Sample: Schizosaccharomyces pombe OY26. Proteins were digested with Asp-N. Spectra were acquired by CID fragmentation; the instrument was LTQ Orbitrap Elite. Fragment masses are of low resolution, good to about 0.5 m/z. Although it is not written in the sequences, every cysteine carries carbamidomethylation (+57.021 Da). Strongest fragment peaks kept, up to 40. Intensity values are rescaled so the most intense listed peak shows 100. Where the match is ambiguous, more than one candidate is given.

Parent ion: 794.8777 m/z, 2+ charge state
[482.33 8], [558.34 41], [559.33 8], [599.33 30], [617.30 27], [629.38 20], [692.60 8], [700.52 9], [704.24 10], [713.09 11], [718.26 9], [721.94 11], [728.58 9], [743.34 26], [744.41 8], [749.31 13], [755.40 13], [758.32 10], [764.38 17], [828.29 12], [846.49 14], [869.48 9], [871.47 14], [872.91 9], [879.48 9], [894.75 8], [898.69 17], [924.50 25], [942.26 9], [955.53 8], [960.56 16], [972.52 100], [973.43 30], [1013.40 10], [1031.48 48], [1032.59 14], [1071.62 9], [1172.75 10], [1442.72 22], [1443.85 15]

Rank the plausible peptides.
SAEETVTQNAPNTVQ [firm, 99%]

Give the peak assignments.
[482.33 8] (?), [558.34 41] (y5+), [559.33 8] (y5+ iso1), [599.33 30] (b6-H2O+), [617.30 27] (b6+), [629.38 20] (y6+), [692.60 8] (?), [700.52 9] (?), [704.24 10] (?), [713.09 11] (?), [718.26 9] (b7+), [721.94 11] (?), [728.58 9] (?), [743.34 26] (y7+), [744.41 8] (y7+ iso1), [749.31 13] (?), [755.40 13] (?), [758.32 10] (?), [764.38 17] (?), [828.29 12] (?), [846.49 14] (b8+), [869.48 9] (?), [871.47 14] (y8+), [872.91 9] (?), [879.48 9] (?), [894.75 8] (?), [898.69 17] (?), [924.50 25] (?), [942.26 9] (?), [955.53 8] (y9-NH3+), [960.56 16] (b9+), [972.52 100] (y9+), [973.43 30] (y9+ iso1), [1013.40 10] (b10-H2O+), [1031.48 48] (b10+), [1032.59 14] (b10+ iso1), [1071.62 9] (y10+), [1172.75 10] (y11+), [1442.72 22] (b14+), [1443.85 15] (b14+ iso1)

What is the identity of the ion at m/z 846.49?
The peak at m/z 846.49 belongs to b8+, i.e. the first 8 residues (SAEETVTQ), charge 1+.

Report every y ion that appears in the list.
y5, y6, y7, y8, y9, y10 and y11.

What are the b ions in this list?
b6, b7, b8, b9, b10 and b14.

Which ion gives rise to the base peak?
The ion y9+ gives the peak at m/z 972.52; it corresponds to the last 9 residues (TQNAPNTVQ), charge 1+.